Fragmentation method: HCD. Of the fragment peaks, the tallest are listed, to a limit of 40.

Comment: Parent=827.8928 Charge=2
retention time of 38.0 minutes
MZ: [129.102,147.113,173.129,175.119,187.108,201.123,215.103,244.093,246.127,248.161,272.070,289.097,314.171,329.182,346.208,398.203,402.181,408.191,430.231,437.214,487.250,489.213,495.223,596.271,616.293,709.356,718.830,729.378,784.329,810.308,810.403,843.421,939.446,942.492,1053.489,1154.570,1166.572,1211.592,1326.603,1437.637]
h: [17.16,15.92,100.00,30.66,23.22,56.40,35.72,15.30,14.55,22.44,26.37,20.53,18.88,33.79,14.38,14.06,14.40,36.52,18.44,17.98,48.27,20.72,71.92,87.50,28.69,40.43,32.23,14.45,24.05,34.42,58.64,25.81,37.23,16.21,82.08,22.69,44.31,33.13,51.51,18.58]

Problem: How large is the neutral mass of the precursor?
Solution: The value is 1653.771 Da, the product of (m/z − 1.00728) and 2.

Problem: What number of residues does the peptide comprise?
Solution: 14 residues.

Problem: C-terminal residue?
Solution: K, lysine.

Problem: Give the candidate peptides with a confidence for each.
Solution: SLQC[+57.0215]LNETLTSC[+57.0215]TK
Assignment confidence: 99%

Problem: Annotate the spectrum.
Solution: 147.11 y1 +K, 248.16 y2 +T, 408.19 y3 +C[+57.0215], 495.22 y4 +S, 596.27 y5 +T, 709.36 y6 +L, 810.40 y7 +T, 939.45 y8 +E, 1053.49 y9 +N, 1166.57 y10 +L, 1326.60 y11 +C[+57.0215], 201.12 b2 +SL, 329.18 b3 +Q, 489.21 b4 +C[+57.0215], 129.10 y1-H2O, 1437.64 y12-NH3, 718.83 y12-H2O²⁺, 173.13 a2, 244.09 internal NE, 289.10 internal QC[+57.0215], 402.18 internal LQC[+57.0215]

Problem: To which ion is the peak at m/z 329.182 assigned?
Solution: m/z 329.182 represents b3, namely the first 3 residues (SLQ), charge 1+.

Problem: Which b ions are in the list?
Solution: b2, b3 and b4.

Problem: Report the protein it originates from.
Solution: DnaJ homolog subfamily C member 2 (DNAJC2, Q99543), residues 391 to 404.